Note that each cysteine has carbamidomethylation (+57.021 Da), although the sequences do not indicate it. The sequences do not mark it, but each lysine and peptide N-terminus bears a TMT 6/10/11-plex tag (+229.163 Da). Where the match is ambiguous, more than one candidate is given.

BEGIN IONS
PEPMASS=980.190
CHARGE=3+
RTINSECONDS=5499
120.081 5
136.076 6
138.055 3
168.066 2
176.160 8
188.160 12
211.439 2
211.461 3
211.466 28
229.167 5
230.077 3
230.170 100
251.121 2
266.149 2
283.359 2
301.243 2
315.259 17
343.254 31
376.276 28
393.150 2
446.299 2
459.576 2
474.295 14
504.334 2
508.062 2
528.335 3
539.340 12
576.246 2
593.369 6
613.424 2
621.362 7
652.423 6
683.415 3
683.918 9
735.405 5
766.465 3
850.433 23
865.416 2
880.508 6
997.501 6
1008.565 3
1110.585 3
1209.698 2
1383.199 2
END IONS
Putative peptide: LMFNDFLSSSSDKQNNLYK [near certain, 99%]
Modified residues: only the fixed ones
Formula: C123[13C]12H211N28[15N]3O39S
Backbone bonds with an ion: 14 of 18
Protein match: Hydroxymethylglutaryl-CoA synthase, mitochondrial (Hmgcs2, P54869)
Protein positions: 315-333
Taxon: Mus musculus
Order not fixed by the main ion series: S8-D12
Explained peaks: 376.276 is y1; 539.340 is y2; 652.423 is y3; 766.465 is y4; 880.508 is y5; 1008.565 is y6; 683.415 is y7^2; 343.254 is b1; 474.295 is b2; 621.362 is b3; 735.405 is b4; 850.433 is b5; 997.501 is b6; 1110.585 is b7; 315.259 is a1; 446.299 is a2; 593.369 is a3; 230.077 is internal ND; 120.081 is imm F; 136.076 is imm Y; 230.170 is cleaved tag

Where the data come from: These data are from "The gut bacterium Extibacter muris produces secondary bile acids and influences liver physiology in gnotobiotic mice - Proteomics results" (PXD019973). The analysed material came from Mus musculus. Conditions of this sample: material: liver. Digestion of the proteins employed trypsin. Instrument | Q Exactive HF.